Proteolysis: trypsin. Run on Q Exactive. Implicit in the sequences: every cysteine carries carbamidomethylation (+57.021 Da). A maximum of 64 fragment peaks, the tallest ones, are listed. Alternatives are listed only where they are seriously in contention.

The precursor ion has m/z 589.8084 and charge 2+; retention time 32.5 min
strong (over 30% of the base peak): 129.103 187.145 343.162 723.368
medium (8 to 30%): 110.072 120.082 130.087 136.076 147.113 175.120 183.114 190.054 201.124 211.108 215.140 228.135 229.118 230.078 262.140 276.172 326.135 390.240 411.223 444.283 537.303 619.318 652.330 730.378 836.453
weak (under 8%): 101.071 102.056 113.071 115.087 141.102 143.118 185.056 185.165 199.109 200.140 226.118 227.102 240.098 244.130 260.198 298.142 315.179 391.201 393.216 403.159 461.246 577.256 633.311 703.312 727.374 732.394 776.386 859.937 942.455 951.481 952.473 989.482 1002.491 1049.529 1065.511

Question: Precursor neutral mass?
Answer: From (m/z − 1.00728) × 2 we get 1177.602 Da.

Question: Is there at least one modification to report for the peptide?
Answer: None.

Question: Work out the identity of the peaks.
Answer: Imm-F = 120.082; y1-H2O = 129.103; y1-NH3 = 130.087; y1 = 147.113; a2 = 200.140; b2-NH3 = 211.108; b2 = 228.135; y2-H2O = 244.130; y2 = 262.140; b3-NH3 = 326.135; b3 = 343.162; y3 = 390.240; internal-DFK = 391.201; y4 = 537.303; y5 = 652.330; y6 = 723.368; y7 = 836.453; y8 = 951.481

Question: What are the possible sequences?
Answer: LNDIADFKDK
Confidence: 99%

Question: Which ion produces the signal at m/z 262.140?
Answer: Peak at m/z 262.140, assigned y2: the last 2 residues (DK), charge 1+.

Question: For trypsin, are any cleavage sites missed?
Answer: The number of missed sites is 1: after K8.

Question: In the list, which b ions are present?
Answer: b2 and b3.

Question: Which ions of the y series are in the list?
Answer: y1, y2, y3, y4, y5, y6, y7 and y8.